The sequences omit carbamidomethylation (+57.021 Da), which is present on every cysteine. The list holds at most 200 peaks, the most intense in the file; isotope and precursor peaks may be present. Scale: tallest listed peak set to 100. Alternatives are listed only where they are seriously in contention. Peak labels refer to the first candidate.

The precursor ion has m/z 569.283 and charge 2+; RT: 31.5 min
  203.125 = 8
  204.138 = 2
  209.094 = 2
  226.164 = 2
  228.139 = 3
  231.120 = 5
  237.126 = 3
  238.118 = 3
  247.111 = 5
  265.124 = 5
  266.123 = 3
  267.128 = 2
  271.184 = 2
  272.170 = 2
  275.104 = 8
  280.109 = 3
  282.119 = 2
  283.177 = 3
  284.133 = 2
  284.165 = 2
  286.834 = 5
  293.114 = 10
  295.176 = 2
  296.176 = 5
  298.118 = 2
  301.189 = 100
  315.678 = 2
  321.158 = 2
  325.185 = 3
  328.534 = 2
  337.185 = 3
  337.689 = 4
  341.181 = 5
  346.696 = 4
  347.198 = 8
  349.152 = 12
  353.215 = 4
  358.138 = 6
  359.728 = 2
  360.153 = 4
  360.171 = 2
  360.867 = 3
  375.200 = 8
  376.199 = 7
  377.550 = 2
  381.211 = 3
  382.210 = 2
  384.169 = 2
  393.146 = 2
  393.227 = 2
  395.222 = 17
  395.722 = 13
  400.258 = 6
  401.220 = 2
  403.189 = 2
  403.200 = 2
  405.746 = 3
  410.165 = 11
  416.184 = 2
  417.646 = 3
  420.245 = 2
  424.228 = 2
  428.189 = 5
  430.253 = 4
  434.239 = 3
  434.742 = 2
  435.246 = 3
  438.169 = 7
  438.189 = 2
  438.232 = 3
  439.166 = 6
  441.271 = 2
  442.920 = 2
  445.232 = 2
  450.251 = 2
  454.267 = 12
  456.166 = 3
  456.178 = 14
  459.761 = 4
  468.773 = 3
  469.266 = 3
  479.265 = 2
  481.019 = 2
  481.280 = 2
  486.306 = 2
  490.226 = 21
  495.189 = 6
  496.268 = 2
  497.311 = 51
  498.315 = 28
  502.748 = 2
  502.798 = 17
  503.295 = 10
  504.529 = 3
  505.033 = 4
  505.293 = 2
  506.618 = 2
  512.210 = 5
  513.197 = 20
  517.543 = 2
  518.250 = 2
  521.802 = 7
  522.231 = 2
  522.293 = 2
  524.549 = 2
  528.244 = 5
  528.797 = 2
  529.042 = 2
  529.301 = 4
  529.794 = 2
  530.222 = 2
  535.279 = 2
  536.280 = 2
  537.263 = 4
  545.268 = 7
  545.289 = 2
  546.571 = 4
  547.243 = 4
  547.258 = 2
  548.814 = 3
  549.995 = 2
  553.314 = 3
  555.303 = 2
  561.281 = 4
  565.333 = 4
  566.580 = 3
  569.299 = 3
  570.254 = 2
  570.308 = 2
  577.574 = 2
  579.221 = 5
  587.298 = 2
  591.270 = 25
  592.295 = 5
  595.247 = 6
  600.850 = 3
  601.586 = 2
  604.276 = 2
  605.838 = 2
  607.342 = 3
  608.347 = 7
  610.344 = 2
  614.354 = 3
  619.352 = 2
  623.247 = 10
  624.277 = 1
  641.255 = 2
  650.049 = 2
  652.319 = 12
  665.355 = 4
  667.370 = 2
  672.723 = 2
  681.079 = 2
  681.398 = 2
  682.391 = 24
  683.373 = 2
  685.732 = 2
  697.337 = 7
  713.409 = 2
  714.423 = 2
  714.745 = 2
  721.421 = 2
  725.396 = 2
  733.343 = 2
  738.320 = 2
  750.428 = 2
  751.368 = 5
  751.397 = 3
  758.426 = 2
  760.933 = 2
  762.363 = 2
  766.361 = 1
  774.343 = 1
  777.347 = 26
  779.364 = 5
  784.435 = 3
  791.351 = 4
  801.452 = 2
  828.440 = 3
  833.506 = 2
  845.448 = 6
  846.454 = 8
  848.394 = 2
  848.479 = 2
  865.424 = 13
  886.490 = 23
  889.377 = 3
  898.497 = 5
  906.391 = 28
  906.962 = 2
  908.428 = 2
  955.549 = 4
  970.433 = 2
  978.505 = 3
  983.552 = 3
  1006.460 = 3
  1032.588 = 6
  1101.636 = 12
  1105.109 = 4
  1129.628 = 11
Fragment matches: y2 +GK (204.138), y3 +P (301.189), y4 +V (400.258), y5 +P (497.311), y7 +GQ (682.391), y8 +Y (845.448), b2 +(fo)-YT (293.114), b3 +Y (456.178), b4 +G (513.197), b5 +Q (641.255), y3-H2O (283.177), y3-NH3 (284.165), y6-NH3 (608.347), b2-H2O (275.104), b3-H2O (438.169), b4-H2O (495.189), b5-H2O (623.247), int(YGQ) (349.152), int(GQPV) (382.210), y5 isotope (498.315)
Rank 1: (fo)-YTYGQPVPGK
Estimated confidence: probable
Alternative assignments: none found
Modifications: formylation on the N-terminus
Chemical formula: C53H76N12O16
Explained intensity: 30%
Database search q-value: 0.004
Measured neutral mass: 1136.551 Da
Residues whose order the peaks leave open: Y1-T2, G9-K10

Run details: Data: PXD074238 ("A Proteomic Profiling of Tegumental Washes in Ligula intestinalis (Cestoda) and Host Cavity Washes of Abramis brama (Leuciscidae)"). Experimental condition: extract: PBS wash with protease inhibitors. The digesting enzyme was trypsin. Instrument: timsTOF Pro.